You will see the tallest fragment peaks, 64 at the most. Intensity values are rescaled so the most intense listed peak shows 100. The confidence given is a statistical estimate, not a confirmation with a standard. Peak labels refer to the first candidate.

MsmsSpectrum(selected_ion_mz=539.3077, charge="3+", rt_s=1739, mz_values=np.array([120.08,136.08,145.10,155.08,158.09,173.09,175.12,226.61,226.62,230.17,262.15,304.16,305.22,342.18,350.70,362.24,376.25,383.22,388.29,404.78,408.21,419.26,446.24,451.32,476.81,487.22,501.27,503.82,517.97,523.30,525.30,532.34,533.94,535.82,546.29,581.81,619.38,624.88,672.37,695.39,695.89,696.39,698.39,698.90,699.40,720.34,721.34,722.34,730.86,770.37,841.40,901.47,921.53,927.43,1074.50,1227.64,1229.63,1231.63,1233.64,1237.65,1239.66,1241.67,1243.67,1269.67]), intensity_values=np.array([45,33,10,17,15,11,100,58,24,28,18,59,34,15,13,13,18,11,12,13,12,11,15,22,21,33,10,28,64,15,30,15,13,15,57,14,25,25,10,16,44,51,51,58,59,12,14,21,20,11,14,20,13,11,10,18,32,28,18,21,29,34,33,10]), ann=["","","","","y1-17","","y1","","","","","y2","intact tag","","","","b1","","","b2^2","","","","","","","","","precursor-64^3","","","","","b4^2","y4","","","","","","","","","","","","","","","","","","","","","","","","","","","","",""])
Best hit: (tmtpro)-AK(tmtpro)M(ox)DLEER
Estimated confidence: 99%
Alternative assignments: none in contention
Modified residues: a TMTpro tag on the N-terminus, a TMTpro tag on K2 and oxidation on M3
Theoretical neutral mass: 1614.8896 Da
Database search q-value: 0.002
Source protein: Amyloid beta precursor like protein 1 (Aplp1, Q03157)
Protein positions: 317-324
Probably mixed in: (tmtpro)-GGLSPPGHSPGPPR, charge 3, m/z 539.64; its peaks: b2 = 419.26, y5 = 523.30, b3 = 532.34, b4 = 619.38, y9 = 901.47

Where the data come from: Source species: Mus musculus. Protease used: trypsin. Data were collected with HCD fragmentation on Orbitrap Exploris 480.